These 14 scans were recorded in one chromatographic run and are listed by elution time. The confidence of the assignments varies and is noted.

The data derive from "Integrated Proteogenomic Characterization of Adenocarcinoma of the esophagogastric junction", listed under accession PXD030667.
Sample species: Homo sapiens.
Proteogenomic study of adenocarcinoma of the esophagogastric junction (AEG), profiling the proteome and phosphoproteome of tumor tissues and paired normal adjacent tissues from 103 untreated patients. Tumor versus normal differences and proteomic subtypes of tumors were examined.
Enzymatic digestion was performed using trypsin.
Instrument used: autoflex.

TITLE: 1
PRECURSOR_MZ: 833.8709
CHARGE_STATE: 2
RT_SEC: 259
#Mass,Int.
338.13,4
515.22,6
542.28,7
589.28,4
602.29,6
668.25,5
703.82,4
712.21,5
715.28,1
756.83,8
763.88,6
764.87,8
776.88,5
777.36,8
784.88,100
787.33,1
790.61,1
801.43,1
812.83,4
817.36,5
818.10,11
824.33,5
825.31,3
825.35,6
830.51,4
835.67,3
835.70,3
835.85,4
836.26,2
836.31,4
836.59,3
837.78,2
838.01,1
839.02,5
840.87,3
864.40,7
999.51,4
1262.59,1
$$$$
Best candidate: RTS(+79.97)NERPGSGQGQGR (35%); or RT(+79.97)SNERPGSGQGQGR (20%); or none of these (45%)
Assignments (first sequence): 602.29 [y6] | 668.25 [b5] | 784.88 [p-H3PO4^2] | 824.33 [b6] | 825.35 [p-NH3^2] | 999.51 [y10]

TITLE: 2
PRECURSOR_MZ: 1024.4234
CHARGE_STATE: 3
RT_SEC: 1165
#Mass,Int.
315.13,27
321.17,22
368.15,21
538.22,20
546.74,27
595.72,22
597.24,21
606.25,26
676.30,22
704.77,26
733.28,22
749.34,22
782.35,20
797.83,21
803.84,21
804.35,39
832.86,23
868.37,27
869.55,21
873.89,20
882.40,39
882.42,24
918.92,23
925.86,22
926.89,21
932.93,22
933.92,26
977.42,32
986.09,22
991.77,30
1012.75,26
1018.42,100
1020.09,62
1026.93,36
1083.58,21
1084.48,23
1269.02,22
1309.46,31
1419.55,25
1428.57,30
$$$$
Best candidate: SKENM(+15.99)AQESSIQEQGVTSNTS(+79.97)DSESSSK (20%); or SKENM(+15.99)AQESSIQEQGVTSNTSDS(+79.97)ESSSK (20%); or SKENM(+15.99)AQESSIQEQGVTSNTSDSES(+79.97)SSK (15%); or SKENM(+15.99)AQESSIQEQGVTSNTSDSESS(+79.97)SK (10%); or none of these (35%)
Assignments (first sequence): 315.13 [int EQG] | 321.17 [y3] | 595.72 [y11-H2O^2] | 606.25 [b5] | 704.77 [y13^2] | 733.28 [y14^2] | 803.84 [b14^2] | 804.35 [b14^2+i] | 925.86 [y17^2] | 991.77 [p-H3PO4^3] | 1018.42 [p-H2O^3] | 1309.46 [y12] | 1419.55 [b26^2] | 1428.57 [y26^2]

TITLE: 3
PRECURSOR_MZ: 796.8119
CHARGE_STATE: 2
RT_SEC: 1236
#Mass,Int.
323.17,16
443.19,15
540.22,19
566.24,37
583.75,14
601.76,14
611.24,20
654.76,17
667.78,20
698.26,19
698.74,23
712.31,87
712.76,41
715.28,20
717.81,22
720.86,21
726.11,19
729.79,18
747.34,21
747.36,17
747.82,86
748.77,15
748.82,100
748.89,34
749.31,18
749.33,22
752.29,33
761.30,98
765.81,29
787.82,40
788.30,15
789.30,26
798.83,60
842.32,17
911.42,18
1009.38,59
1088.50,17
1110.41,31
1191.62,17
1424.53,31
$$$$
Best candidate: APPGC(+57.02)TPC(+57.02)PES(+79.97)PSR (60%); or APPGC(+57.02)TPC(+57.02)PESPS(+79.97)R (30%)
Organism: Homo sapiens
Assignments (first sequence): 323.17 [b4] | 566.24 [b6-H2O] | 712.31 [y13-H3PO4^2] | 712.76 [y12^2] | 747.82 [p-H3PO4^2] | 752.29 [y6] | 761.30 [y13^2] | 787.82 [p-H2O^2] | 788.30 [p-NH3^2] | 1009.38 [y8] | 1110.41 [y9] | 1424.53 [y12]

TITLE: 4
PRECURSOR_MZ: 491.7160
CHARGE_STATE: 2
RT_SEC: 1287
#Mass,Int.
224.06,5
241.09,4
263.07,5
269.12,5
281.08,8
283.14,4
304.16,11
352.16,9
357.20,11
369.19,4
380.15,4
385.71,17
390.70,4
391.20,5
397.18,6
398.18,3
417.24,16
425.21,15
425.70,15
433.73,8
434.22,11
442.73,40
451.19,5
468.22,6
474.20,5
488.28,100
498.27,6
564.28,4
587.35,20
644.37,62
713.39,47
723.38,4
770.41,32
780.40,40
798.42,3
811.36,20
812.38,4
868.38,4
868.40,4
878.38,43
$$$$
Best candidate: NGS(+79.97)GVALER (99%)
Bond coverage: 7 of 8
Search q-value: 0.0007
Organism: Homo sapiens
Assignments: 241.09 [b3-H3PO4] | 304.16 [y2] | 357.20 [y7-H3PO4^2] | 385.71 [y8-H3PO4^2] | 397.18 [b5-H3PO4] | 417.24 [y3] | 442.73 [p-H3PO4^2] | 468.22 [b6-H3PO4] | 488.28 [y4] | 587.35 [y5] | 644.37 [y6] | 713.39 [y7-H3PO4] | 770.41 [y8-H3PO4] | 811.36 [y7] | 868.38 [y8]

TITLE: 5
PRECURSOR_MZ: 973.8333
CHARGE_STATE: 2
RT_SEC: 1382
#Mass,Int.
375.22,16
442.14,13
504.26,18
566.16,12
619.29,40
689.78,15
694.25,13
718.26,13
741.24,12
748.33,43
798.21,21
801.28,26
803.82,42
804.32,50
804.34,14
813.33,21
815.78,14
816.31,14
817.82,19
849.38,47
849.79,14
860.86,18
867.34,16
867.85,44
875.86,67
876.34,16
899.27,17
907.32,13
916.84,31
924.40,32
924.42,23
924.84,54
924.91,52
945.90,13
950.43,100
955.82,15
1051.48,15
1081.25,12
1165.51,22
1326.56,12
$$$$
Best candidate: GS(+79.97)TES(+79.97)C(+57.02)NTTTEDEDLK (50%); or GST(+79.97)ES(+79.97)C(+57.02)NTTTEDEDLK (30%); or GS(+79.97)T(+79.97)ESC(+57.02)NTTTEDEDLK (10%)
Organism: Homo sapiens
Assignments (first sequence): 375.22 [y3] | 619.29 [y5] | 748.33 [y6] | 798.21 [b7-H3PO4] | 849.38 [y7] | 899.27 [b8-H3PO4] | 924.84 [p-H3PO4^2] | 950.43 [y8] | 1051.48 [y9] | 1081.25 [b9-NH3] | 1165.51 [y10]

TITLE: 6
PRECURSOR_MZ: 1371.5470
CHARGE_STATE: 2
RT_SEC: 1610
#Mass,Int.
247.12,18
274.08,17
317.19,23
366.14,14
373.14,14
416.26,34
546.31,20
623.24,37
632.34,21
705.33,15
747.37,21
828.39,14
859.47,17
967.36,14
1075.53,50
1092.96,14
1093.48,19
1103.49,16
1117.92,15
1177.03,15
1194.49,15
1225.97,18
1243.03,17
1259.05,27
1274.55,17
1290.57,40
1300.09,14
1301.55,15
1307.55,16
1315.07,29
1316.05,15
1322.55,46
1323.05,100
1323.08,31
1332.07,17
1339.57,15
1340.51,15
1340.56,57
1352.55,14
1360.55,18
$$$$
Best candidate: GSM(+15.99)PAYSGNNM(+15.99)DKS(+79.97)DSELNSEVAAR (65%); or GSM(+15.99)PAYS(+79.97)GNNM(+15.99)DKSDSELNSEVAAR (20%); or none of these (15%)
Organism: Homo sapiens
Assignments (first sequence): 274.08 [b3-H2O] | 317.19 [y3] | 373.14 [int SGNN] | 416.26 [y4] | 623.24 [b6] | 632.34 [y6] | 859.47 [y8] | 1075.53 [y10] | 1092.96 [y20-H3PO4^2] | 1177.03 [y22-H3PO4^2] | 1322.55 [p-H3PO4^2] | 1323.05 [p-H3PO4^2+i] | 1339.57 [y12-H2O] | 1340.56 [y12-NH3]

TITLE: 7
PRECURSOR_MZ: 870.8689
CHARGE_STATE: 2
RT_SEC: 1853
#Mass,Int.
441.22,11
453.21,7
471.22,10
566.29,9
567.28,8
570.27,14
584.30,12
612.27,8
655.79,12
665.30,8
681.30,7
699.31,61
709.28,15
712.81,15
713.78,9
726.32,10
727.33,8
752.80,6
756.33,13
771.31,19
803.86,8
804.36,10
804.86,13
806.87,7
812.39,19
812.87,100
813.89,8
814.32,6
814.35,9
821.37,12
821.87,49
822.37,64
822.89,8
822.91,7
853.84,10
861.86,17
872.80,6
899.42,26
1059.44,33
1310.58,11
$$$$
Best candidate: LSNSS(+79.97)LC(+57.02)SIEEEHR (70%); or LSNS(+79.97)SLC(+57.02)SIEEEHR (25%)
Organism: Homo sapiens
Assignments (first sequence): 441.22 [y3] | 471.22 [b5-H3PO4] | 570.27 [y4] | 584.30 [b6-H3PO4] | 681.30 [y5-H2O] | 699.31 [y5] | 713.78 [y11^2] | 812.39 [y6] | 814.32 [y13^2] | 821.87 [p-H3PO4^2] | 822.37 [p-H3PO4^2+i] | 861.86 [p-H2O^2] | 899.42 [y7] | 1059.44 [y8]

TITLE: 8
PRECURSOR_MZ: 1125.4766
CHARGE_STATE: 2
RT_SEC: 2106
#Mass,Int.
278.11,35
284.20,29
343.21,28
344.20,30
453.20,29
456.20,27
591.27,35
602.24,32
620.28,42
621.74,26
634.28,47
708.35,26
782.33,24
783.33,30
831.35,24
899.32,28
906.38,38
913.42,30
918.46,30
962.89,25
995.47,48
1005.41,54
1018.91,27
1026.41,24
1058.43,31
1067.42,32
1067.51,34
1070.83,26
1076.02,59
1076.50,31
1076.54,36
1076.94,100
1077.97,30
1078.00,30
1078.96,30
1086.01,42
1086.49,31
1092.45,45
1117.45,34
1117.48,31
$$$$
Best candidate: TPEQYYQTFSPSSSHS(+79.97)PAR (65%); or TPEQYYQTFSPSSS(+79.97)HSPAR (10%); or TPEQYYQTFSPSS(+79.97)SHSPAR (5%); or none of these (20%)
Organism: Homo sapiens
Assignments (first sequence): 343.21 [y3] | 602.24 [b5-NH3] | 782.33 [b6] | 1005.41 [y9] | 1026.41 [y17^2] | 1076.50 [p-H3PO4^2] | 1092.45 [y10]

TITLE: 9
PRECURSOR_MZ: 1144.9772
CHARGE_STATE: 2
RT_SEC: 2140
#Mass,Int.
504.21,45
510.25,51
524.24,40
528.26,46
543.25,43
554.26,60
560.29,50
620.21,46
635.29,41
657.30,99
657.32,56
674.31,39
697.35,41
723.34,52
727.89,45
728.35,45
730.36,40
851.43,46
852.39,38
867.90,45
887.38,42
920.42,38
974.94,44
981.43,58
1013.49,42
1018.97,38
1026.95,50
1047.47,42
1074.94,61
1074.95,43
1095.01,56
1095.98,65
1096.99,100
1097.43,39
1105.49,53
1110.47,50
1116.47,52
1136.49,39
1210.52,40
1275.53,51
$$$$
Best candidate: (+42.01)-VEKEEAGGGIS(+79.97)EEEAAQYDR (90%)
Bond coverage: 7 of 19
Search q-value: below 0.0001
Organism: Homo sapiens
Assignments: 510.25 [b4-H2O] | 528.26 [b4] | 657.32 [b5] | 723.34 [y6] | 728.35 [b6] | 852.39 [y7] | 981.43 [y8] | 1095.98 [p-H3PO4^2] | 1110.47 [y9] | 1136.49 [p-NH3^2]

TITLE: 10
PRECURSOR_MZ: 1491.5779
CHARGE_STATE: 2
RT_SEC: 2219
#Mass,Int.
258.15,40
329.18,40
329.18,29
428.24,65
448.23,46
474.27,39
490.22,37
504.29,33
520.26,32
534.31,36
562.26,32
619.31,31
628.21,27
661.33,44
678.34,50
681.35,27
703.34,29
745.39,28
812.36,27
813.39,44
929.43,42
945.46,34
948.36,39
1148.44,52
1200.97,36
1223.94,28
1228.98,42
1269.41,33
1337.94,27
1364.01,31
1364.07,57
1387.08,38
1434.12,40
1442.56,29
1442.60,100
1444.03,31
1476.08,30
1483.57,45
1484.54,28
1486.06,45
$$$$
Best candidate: SAVAVYSYSC(+57.02)EGPEEES(+79.97)EDDSHLEGR (50%); or none of these (50%)
Assignments: 258.15 [b3] | 329.18 [b4] | 428.24 [b5] | 474.27 [y4] | 678.34 [b7] | 813.39 [y7] | 1228.98 [y21-H3PO4^2] | 1442.60 [p-H3PO4^2]

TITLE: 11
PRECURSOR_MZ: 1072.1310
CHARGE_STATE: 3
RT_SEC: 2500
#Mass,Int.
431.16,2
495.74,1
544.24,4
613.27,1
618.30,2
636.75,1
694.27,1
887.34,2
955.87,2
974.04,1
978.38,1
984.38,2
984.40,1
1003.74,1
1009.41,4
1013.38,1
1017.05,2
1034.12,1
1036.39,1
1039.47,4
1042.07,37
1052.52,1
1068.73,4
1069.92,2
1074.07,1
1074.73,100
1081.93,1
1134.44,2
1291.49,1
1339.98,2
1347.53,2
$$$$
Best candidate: TEAS(+79.97)PESM(+15.99)LSPSHGSNPIEDPLEAETQHK (20%); or TEASPESM(+15.99)LS(+79.97)PSHGSNPIEDPLEAETQHK (15%); or TEASPESM(+15.99)LSPSHGS(+79.97)NPIEDPLEAETQHK (5%); or TEASPESM(+15.99)LSPS(+79.97)HGSNPIEDPLEAETQHK (5%); or none of these (55%)
Assignments (first sequence): 978.38 [b9-CH4SO] | 1039.47 [p-H3PO4^3] | 1052.52 [y9] | 1081.93 [b20^2]

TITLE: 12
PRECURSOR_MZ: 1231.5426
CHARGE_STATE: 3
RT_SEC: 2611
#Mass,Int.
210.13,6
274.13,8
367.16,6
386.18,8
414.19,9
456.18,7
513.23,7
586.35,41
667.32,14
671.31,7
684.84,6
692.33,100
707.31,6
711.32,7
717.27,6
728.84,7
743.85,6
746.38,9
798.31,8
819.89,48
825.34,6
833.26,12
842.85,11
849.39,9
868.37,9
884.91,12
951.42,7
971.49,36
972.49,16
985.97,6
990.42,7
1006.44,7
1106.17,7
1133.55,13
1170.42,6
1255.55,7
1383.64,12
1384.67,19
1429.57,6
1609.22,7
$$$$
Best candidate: (+42.01)-AEPSAATQSHS(+79.97)ISSSSFGAEPSAPGGGGSPGAC(+57.02)PALGTK (10%); or (+42.01)-AEPSAATQSHSIS(+79.97)SSSFGAEPSAPGGGGSPGAC(+57.02)PALGTK (10%); or (+42.01)-AEPSAATQSHSISS(+79.97)SSFGAEPSAPGGGGSPGAC(+57.02)PALGTK (5%); or (+42.01)-AEPSAATQSHSISSSS(+79.97)FGAEPSAPGGGGSPGAC(+57.02)PALGTK (5%); or none of these (70%)
Assignments (first sequence): 586.35 [y6] | 692.33 [y16^2] | 746.38 [y7] | 819.89 [y19^2] | 868.37 [b9-NH3] | 971.49 [y10] | 1383.64 [y16] | 1429.57 [b31-H2O^2]

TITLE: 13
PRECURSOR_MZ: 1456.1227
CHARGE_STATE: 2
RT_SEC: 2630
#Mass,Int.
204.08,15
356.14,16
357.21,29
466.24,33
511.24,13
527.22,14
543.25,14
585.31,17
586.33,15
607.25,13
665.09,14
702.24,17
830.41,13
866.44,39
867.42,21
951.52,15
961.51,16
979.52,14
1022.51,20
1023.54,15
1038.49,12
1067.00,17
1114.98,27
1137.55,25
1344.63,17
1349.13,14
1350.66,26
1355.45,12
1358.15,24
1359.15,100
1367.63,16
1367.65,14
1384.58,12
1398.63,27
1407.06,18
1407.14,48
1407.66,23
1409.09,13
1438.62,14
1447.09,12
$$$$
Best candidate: GSVILDSGHLS(+79.97)TASSS(+79.97)DDLKGEEGSFR (10%); or GSVILDSGHLS(+79.97)TASS(+79.97)SDDLKGEEGSFR (10%); or GSVILDSGHLSTAS(+79.97)S(+79.97)SDDLKGEEGSFR (10%); or GSVILDSGHLS(+79.97)TAS(+79.97)SSDDLKGEEGSFR (10%); or none of these (60%)
Assignments (first sequence): 357.21 [b4] | 466.24 [y4] | 866.44 [b9] | 951.52 [a10] | 961.51 [b10-H2O] | 979.52 [b10] | 1022.51 [y9] | 1114.98 [y21-H3PO4^2] | 1137.55 [y10] | 1407.14 [p-H3PO4^2] | 1447.09 [p-H2O^2]

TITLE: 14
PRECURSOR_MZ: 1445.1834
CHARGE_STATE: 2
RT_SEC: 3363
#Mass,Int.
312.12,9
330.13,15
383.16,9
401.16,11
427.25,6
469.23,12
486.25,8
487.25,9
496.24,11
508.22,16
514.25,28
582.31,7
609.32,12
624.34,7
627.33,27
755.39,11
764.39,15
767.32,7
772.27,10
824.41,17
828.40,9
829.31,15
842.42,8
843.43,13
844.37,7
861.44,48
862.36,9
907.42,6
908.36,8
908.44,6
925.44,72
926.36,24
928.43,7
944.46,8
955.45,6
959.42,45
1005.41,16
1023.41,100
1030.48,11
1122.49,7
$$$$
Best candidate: EAEALLQSMGLTPESPIVPPPM(+15.99)S(+79.97)PSSK (45%); or EAEALLQSMGLTPESPIVPPPM(+15.99)SPSS(+79.97)K (20%); or EAEALLQSMGLTPESPIVPPPM(+15.99)SPS(+79.97)SK (20%)
Organism: Homo sapiens
Assignments (first sequence): 312.12 [b3-H2O] | 330.13 [b3] | 383.16 [b4-H2O] | 401.16 [b4] | 427.25 [int EALL] | 486.25 [a5] | 487.25 [y5-H3PO4] | 496.24 [b5-H2O] | 514.25 [b5] | 609.32 [b6-H2O] | 627.33 [b6] | 755.39 [b7] | 824.41 [b8-H2O] | 828.40 [y8-H3PO4] | 829.31 [y7] | 842.42 [b8] | 862.36 [y8-CH4SO] | 908.36 [y8-H2O] | 925.44 [y9-H3PO4] | 926.36 [y8] | 955.45 [b9-H2O] | 959.42 [y9-CH4SO] | 1005.41 [y9-H2O] | 1023.41 [y9] | 1030.48 [b10] | 1122.49 [y10]